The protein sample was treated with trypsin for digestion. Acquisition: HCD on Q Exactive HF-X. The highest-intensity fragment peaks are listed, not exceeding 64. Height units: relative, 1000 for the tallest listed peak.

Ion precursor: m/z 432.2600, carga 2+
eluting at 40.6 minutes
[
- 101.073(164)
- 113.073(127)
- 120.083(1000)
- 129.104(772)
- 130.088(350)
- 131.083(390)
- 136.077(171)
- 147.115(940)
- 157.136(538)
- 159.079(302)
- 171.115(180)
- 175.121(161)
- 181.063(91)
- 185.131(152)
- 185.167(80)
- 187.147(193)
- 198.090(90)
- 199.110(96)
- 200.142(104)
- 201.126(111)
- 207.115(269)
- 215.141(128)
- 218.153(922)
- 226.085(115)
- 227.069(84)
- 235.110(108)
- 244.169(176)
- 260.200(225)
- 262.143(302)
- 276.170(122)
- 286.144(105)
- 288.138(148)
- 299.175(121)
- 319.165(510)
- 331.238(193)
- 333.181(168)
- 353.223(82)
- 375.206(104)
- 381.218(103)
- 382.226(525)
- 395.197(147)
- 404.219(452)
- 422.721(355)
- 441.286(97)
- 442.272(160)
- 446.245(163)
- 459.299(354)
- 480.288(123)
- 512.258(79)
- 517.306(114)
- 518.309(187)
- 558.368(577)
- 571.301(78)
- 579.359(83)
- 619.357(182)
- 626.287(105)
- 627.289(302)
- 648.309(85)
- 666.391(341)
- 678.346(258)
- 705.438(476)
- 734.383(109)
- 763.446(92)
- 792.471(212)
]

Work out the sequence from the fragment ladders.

The neutral mass calculated from the precursor m/z 432.2600 and charge 2+ is 862.505 Da.

y ladder, read from the C-terminal end, beginning with water plus a proton (19.018):
y1 147.115: +128.097 = K
y2 260.200: +113.085 = L/I
y3 331.238: +71.038 = A
y4 459.299: +128.061 = Q
y5 558.368: +99.069 = V
y6 705.438: +147.070 = F
y7 792.471: +87.033 = S
Last y -> MH+ (whole peptide): 71.04 = A

The peptide that matches is ASFVQAIK, with a calculated mass of 862.491 Da. The ladders do not distinguish L from I.

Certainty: 0.99
Annotated peaks: imm Q at 101.073 | imm F at 120.083 | y1-H2O at 129.104 | y1-NH3 at 130.088 | a2 at 131.083 | y1 at 147.115 | b2 at 159.079 | y2 at 260.200 | b3-H2O at 288.138 | internal VQA at 299.175 | y3 at 331.238 | y6^2 at 353.223 | internal FVQ at 375.206 | y4-H2O at 441.286 | y4-NH3 at 442.272 | internal FVQA at 446.245 | y4 at 459.299 | y5 at 558.368 | y6 at 705.438 | y7 at 792.471